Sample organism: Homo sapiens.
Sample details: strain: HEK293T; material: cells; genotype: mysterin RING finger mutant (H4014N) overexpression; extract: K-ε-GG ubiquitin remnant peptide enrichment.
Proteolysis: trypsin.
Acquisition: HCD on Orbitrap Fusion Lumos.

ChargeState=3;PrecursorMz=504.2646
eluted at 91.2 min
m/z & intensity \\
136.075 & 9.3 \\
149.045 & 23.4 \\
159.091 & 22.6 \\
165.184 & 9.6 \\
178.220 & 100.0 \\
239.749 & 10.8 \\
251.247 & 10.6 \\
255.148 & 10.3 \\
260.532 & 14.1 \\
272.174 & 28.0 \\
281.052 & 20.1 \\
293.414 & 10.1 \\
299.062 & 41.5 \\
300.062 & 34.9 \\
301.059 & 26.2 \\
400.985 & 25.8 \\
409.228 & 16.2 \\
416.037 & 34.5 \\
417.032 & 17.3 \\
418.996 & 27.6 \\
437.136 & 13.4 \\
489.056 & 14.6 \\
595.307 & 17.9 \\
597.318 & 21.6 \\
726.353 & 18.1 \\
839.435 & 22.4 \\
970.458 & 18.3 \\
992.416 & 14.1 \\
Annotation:
* 272.174 = y2
* 159.091 = imm W
* 839.435 = y6
* 970.458 = y7
* 726.353 = y5
* 595.307 = y4
* 409.228 = y3
* 255.148 = y2-NH3
Putative peptide: WLQLMLMWHPR (prob. 99%)
PTMs: none
Theoretical neutral mass: 1509.7737 Da
Precursor mass error: -1.2 ppm
Explained intensity: 24%
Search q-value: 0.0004
From protein: Inhibitor of nuclear factor kappa-B kinase subunit beta (IKBKB, O14920)
Location: 276-286